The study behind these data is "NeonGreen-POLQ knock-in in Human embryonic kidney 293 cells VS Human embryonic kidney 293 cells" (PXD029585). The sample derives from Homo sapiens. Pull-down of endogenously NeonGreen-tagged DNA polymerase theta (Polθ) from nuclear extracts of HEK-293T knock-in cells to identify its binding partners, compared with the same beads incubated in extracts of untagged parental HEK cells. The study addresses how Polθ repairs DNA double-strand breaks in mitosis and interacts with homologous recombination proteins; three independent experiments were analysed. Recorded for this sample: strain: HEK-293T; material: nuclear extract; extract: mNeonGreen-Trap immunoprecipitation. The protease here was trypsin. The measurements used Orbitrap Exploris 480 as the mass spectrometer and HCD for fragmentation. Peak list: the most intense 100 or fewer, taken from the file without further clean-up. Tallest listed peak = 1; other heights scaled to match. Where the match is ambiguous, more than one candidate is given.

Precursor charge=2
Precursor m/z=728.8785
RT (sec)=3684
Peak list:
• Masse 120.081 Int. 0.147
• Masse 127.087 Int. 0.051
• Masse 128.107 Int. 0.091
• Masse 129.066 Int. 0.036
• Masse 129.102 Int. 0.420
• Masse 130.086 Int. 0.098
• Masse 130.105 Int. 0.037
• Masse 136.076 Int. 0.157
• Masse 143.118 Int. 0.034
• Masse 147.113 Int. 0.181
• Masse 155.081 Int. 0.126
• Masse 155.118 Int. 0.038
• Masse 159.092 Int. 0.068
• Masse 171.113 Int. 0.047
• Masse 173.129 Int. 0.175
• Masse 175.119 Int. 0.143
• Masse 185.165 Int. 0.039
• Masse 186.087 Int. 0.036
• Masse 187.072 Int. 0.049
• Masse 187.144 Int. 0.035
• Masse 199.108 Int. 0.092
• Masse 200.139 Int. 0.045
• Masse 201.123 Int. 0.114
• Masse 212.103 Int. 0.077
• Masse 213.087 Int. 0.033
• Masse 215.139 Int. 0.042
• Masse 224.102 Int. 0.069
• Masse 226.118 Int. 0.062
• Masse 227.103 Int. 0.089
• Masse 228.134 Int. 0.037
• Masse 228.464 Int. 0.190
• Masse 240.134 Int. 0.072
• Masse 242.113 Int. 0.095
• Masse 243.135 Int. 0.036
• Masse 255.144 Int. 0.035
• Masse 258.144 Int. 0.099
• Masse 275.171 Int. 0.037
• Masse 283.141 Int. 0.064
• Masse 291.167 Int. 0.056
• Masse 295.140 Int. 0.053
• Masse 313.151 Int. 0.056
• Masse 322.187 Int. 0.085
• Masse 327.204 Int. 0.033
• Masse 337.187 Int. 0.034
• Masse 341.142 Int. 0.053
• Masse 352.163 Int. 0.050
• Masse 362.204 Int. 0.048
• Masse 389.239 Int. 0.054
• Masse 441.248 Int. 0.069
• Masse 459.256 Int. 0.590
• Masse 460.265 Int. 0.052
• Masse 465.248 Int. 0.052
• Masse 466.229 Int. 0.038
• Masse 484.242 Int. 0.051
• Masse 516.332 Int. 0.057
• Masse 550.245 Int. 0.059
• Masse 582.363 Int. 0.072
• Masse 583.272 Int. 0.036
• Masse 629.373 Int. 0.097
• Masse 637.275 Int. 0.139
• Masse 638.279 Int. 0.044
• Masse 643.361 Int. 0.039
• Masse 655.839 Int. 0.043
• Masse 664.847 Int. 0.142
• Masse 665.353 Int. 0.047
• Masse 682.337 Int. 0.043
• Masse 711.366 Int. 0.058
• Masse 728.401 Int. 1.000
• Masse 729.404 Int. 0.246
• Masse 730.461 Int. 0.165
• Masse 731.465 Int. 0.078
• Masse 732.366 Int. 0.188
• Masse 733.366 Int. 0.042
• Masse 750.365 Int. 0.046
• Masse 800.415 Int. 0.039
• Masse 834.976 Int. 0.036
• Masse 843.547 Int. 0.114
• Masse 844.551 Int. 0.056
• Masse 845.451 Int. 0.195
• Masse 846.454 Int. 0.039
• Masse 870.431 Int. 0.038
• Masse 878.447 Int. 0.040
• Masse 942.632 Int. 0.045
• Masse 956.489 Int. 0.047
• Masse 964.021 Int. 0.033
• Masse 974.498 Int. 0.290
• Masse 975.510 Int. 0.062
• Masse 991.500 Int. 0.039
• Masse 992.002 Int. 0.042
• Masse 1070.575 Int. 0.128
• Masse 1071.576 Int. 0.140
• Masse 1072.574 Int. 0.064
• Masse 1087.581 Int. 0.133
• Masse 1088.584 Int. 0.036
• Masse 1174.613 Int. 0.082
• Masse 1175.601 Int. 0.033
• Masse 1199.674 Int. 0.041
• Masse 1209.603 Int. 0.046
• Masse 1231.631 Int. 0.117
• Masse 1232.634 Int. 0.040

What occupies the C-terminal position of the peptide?
Lysine, symbol K.

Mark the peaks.
147.113 is y1+, 275.171 is y2+, 362.204 is y3+, 459.256 is y4+, 732.366 is y7+, 845.451 is y8+, 974.498 is y9+, 1087.581 is y10+, 1174.613 is y11+, 1231.631 is y12+, 664.847 is y13++, 129.066 is b2+, 226.118 is b3+, 283.141 is b4+, 129.102 is y1-H2O+, 130.086 is y1-NH3+, 258.144 is y2-NH3+, 441.248 is y4-H2O+, 956.489 is y9-H2O+, 655.839 is y13-H2O++, 352.163 is b5-H2O+, 465.248 is b6-H2O+, 255.144 is a4+, 212.103 is GPG internal, 224.102 is PGS-H2O internal, 242.113 is PGS internal, 295.140 is PSQ-H2O internal, 313.151 is PSQ internal, 484.242 is PGSLE internal, 130.105 is y1-H2O+ M+1, 665.353 is y13++ M+1, 733.366 is y7+ M+1, 846.454 is y8+ M+1, 975.510 is y9+ M+1, 1088.584 is y10+ M+1, 1232.634 is y12+ M+1

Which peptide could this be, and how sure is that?
AGPGSLELCGLPSQK (0.99)

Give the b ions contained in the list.
b2, b3 and b4.